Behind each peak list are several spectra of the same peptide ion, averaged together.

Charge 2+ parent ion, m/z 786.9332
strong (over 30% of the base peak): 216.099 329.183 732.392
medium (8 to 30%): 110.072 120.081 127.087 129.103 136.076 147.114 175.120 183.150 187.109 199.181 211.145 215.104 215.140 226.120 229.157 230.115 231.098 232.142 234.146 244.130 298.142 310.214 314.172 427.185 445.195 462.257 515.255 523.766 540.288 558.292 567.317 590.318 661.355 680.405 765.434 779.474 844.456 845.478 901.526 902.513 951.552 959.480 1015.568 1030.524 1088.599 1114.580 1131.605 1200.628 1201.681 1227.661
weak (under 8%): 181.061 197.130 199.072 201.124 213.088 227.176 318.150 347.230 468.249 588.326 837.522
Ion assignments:
129.103 → y(1)-H2O
147.114 → y(1)
199.072 → b(2)-NH3
199.181 → LI-CO internal
201.124 → IS internal
216.099 → b(2)
227.176 → LI internal
234.146 → y(2)
329.183 → b(3)
347.230 → y(3)
462.257 → y(4)
590.318 → y(6)
661.355 → y(7)
732.392 → y(8)
845.478 → y(9)
1114.580 → y(11)-NH3
1131.605 → y(11)
1227.661 → y(12)-NH3
Top hit: SQLIDK[Carbamyl]IAAGADISK (near certain)
Modifications: carbamylation on K6; Formula: C67H117N19O24; Share of listed intensity explained: 44%; Source protein: DNA-binding protein HU-beta (hupB, P0ACF4); Order not shown by the fragments: S1-Q2, D5-K6, G10-A11

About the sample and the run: Sampled organism(s): Escherichia coli. Method used for fragmentation: HCD.